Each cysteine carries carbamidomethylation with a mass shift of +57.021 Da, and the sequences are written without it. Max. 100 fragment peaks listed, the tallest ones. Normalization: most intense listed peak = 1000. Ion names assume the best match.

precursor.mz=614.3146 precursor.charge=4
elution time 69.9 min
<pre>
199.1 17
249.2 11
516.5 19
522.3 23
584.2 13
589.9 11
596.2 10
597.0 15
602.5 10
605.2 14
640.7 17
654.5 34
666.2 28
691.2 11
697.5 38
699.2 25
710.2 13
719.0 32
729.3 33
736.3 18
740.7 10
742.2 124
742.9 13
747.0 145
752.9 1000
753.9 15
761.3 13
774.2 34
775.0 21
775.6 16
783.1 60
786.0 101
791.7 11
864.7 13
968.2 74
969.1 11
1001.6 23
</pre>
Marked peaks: y11^2 (697.5); y17^2 (968.2); y19^3 (729.3); y20^3 (752.9); y21^3 (786.0); y20-18^3 (747.0); b11-18^2 (522.3)
Shortlist:
#1 VVANK(+8)PASGTQIIDEWGEHQMK(+8) (very high)
Intensity explained: 68%
Cleavages seen: 5 of 21

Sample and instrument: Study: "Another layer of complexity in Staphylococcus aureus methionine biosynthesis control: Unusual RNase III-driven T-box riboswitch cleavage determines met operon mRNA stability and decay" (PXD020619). Source organism: Staphylococcus aureus subsp. aureus str. Newman. Enzyme used for proteolysis: trypsin. These are CID spectra. Fragment masses are of low resolution, good to about 0.5 m/z.